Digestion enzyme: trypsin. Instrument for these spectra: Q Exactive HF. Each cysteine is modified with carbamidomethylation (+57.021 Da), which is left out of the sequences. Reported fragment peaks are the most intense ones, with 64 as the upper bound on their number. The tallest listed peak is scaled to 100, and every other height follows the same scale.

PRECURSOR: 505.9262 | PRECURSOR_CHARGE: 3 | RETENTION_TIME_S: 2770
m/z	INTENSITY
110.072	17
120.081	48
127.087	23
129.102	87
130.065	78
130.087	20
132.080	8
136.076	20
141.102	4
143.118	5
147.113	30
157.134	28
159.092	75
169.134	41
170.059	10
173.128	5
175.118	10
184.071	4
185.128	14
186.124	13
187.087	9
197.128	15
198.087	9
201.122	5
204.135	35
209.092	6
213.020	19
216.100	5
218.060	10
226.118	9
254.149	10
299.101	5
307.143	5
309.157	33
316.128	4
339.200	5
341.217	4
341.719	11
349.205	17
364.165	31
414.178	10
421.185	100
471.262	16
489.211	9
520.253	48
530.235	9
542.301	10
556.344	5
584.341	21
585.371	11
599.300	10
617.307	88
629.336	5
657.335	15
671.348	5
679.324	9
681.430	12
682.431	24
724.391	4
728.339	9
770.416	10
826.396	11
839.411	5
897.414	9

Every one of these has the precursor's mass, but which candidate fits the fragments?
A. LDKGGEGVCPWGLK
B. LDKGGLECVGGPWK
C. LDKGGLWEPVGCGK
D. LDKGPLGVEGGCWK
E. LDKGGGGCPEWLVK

C fits best. Matches among the b and y ions: 2 for A, 3 for B, 10 for C, 1 for D and 2 for E.

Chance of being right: 0.99
Peak identities: 129.102 = y1-H2O+; 130.087 = y1-NH3+; 147.113 = y1+; 159.092 = imm. W; 169.134 = int PV-CO; 186.124 = y2-H2O+; 197.128 = int PV; 201.122 = a2+; 204.135 = y2+; 218.060 = int GC; 254.149 = int PVG; 309.157 = y6++; 316.128 = int WE; 339.200 = b3-H2O+; 364.165 = y3+; 414.178 = int PVGC; 421.185 = y4+; 471.262 = b5+; 520.253 = y5+; 556.344 = a6+; 584.341 = b6+; 617.307 = y6+; 728.339 = y7-H2O+; 770.416 = b7+